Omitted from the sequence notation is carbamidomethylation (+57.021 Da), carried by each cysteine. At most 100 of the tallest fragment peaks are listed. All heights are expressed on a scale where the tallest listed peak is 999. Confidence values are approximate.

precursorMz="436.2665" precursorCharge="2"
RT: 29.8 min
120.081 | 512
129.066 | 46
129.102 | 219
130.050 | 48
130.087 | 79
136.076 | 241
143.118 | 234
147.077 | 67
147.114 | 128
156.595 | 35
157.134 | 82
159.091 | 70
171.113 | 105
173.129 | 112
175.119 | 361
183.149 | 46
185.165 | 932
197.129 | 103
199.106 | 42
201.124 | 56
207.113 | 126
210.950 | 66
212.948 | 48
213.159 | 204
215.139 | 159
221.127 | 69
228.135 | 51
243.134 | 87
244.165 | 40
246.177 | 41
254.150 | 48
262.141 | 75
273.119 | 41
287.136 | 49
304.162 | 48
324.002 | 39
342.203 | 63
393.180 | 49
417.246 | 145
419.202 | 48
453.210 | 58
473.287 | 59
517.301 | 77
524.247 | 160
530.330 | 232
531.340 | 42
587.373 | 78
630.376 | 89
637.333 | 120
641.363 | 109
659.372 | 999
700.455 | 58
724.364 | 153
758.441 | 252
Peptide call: LVELEIR
Posterior probability: 95%
Other contenders: -
Chemical formula: C39H70N10O12 | Precursor error: +1.1 ppm | Matched intensity: 47% | Cleavages seen: 5 of 6 | Neutral mass: 870.518 Da | Peptide ends: one end was not made by the enzyme | Order taken from the database: E5-I6
Fragment ions:
- 175.12: y1
- 185.17: a2
- 213.16: b2
- 215.14: internal EL-CO
- 243.13: internal EL
- 342.20: b3
- 417.25: y3
- 530.33: y4
- 641.36: y5-H2O
- 659.37: y5
- 758.44: y6

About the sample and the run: Sample source (organism): Homo sapiens. Proteins were digested with trypsin. Which instrument and fragmentation? Orbitrap Exploris 480 and HCD.